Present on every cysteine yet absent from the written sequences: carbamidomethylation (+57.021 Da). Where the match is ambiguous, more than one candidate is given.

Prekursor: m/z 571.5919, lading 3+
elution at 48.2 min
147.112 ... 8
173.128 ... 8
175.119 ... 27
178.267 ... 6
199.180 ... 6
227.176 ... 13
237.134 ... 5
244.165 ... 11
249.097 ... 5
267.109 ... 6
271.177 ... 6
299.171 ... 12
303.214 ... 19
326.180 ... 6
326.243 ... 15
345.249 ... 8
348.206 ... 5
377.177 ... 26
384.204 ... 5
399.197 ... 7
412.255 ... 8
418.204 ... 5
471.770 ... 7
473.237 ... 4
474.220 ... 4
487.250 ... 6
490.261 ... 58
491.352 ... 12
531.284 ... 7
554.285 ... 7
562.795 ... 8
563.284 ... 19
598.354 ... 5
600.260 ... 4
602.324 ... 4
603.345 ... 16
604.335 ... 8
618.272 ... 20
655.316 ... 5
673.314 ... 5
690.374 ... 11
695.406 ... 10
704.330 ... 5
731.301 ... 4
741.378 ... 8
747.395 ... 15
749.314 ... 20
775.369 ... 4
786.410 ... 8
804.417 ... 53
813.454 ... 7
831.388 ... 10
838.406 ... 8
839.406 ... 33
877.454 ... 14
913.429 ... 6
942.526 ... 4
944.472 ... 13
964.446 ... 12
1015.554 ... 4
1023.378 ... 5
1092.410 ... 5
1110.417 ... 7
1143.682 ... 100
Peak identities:
175.119  y1
377.177  y3
490.261  y4
603.345  y5
690.374  y6
747.395  y7
804.417  y8
964.446  y9
474.220  b4
618.272  b6
749.314  b7
1023.378  b10
1110.417  b11
473.237  y4-NH3
786.410  y8-H2O
600.260  b6-H2O
731.301  b7-H2O
1092.410  b11-H2O
Interpretation: KDTESGMCGGSIISDR
Probability: 0.99
Next best: nothing close
Chemical formula: C66H113N21O28S2; Calculated monoisotopic mass: 1711.7505 Da; Precursor mass error: +1.9 ppm; Observed mass: 1711.754 Da; Order not shown by the fragments: K1-E4, S5-G6, S14-D15

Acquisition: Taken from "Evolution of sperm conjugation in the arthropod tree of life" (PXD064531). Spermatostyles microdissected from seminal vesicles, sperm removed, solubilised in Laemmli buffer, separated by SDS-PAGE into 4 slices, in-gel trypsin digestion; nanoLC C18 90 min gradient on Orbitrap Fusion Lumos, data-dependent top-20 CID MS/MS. Experimental condition: organism: Cuerna striata; material: spermatostyles (pooled from several males); extract: SDS-PAGE gel slice, in-gel tryptic digest; fraction: gel slice 4. Proteins were cut into peptides with trypsin. Data were collected on Orbitrap Fusion Lumos.